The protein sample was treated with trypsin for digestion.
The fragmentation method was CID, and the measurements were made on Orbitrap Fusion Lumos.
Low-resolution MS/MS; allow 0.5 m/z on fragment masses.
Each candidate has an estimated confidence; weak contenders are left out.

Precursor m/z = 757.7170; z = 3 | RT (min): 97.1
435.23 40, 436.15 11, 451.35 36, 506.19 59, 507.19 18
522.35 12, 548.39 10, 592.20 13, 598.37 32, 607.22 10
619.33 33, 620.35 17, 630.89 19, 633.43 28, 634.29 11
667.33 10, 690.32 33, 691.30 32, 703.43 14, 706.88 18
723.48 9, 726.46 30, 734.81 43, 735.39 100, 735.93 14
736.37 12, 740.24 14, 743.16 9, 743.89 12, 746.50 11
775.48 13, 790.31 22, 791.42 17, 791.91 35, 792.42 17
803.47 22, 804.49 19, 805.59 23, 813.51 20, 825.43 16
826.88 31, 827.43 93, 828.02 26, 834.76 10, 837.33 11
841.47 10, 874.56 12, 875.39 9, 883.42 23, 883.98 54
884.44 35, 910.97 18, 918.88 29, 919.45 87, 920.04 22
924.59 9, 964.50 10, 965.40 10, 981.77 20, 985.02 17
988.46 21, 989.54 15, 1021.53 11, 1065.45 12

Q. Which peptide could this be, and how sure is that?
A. (tmtpro)-EEC(cam)LQFTANALALAMER, 0.99

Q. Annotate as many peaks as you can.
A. 435.23 y3+, 436.15 y3+ isotope, 506.19 y4+, 507.19 y4+ isotope, 619.33 y5+, 620.35 y5+ isotope, 690.32 y6+, 734.81 b10++, 803.47 y7+, 826.88 b12++, 874.56 y8+ or b13-H2O++, 883.42 b13++, 919.45 y16++ or b14++, 964.50 b5+, 988.46 y9+, 989.54 y9+ isotope

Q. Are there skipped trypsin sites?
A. No, none.

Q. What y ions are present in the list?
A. y3, y4, y5, y6, y7 and y9.

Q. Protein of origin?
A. Proteasome subunit beta type-6 (PSMB6, P28072), residues 184 to 200.